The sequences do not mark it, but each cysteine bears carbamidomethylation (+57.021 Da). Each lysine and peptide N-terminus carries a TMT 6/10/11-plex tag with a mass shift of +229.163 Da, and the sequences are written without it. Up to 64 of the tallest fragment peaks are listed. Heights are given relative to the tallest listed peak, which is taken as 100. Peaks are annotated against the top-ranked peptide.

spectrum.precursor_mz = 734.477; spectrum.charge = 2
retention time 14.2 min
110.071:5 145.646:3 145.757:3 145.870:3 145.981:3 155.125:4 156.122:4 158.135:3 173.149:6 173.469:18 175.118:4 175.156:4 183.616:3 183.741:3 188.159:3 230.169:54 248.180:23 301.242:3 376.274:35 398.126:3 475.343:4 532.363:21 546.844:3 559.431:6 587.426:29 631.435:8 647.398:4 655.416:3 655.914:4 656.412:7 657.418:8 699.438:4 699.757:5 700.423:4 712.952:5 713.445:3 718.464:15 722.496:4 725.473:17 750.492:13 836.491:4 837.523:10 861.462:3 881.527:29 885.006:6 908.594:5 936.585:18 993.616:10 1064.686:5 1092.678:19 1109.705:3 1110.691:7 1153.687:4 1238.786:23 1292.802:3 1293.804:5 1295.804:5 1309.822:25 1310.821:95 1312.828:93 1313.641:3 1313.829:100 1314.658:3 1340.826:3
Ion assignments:
ion	m/z
y1	376.274
y2	475.343
y3	532.363
y4	631.435
y5	718.464
y6	881.527
b1	587.426
b2	750.492
b3	837.523
b4	936.585
b5	993.616
b6	1092.678
b6(2+)	546.844
a1	559.431
a2	722.496
a4	908.594
a6	1064.686
precursor-H2O(2+)	725.473
cleaved tag	230.169
Candidates, best first:
* KYSVGVK (secure)
Modified residues: only the fixed ones
Molecular formula: C60[13C]12H121N12[15N]3O16
Theoretical neutral mass: 1466.9429 Da
Intensity explained: 37%
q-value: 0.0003
Residues the ladder does not order: none

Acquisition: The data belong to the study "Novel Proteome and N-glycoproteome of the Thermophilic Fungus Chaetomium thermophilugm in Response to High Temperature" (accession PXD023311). The sample under study is from Thermochaetoides thermophila. Digest: trypsin. These are HCD spectra acquired on Q Exactive Plus.